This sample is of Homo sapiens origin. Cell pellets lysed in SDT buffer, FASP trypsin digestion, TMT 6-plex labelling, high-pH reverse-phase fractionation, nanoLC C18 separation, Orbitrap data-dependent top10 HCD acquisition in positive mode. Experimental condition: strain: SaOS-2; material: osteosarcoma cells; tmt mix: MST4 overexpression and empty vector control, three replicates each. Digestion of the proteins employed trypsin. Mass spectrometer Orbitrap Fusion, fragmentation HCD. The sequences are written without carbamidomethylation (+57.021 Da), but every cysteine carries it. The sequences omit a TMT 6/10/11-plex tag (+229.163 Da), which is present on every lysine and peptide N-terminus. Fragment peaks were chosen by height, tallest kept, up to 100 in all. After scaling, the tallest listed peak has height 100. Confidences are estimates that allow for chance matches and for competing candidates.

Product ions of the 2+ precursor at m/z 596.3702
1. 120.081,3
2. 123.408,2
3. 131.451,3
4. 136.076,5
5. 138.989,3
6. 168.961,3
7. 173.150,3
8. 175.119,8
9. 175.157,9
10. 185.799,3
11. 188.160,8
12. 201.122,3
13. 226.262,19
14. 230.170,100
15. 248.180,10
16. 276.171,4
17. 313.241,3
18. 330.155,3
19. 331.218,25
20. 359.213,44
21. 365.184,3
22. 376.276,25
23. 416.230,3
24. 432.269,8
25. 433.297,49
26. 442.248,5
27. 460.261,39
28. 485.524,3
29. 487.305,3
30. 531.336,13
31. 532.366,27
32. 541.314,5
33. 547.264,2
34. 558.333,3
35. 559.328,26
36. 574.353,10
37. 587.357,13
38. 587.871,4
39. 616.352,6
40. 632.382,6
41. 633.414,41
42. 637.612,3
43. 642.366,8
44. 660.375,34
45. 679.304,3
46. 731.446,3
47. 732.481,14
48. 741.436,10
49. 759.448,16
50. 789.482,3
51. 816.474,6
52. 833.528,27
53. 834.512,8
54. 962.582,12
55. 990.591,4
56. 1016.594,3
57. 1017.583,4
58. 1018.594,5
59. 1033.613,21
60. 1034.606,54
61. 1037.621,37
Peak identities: 201.122: internal-TV | 230.170: intact tag | 331.218: a(1) | 359.213: b(1) | 376.276: y(1) | 432.269: a(2) | 433.297: y(2) | 442.248: b(2)-H2O | 460.261: b(2) | 531.336: a(3) | 532.366: y(3) | 541.314: b(3)-H2O | 559.328: b(3) | 632.382: a(4) | 633.414: y(4) | 642.366: b(4)-H2O | 660.375: b(4) | 731.446: a(5) | 732.481: y(5) | 741.436: b(5)-H2O | 759.448: b(5) | 816.474: b(6) | 833.528: y(6)
Proposed sequence: ETVTVGK [99%]
Elemental formula: C47[13C]8H96N10[15N]2O16; Monoisotopic mass: 1190.7276 Da; Precursor error: -1.5 ppm; Cleavages seen: 6 of 6; Protein: DmX-like protein 2 (DMXL2, Q8TDJ6); Species: Homo sapiens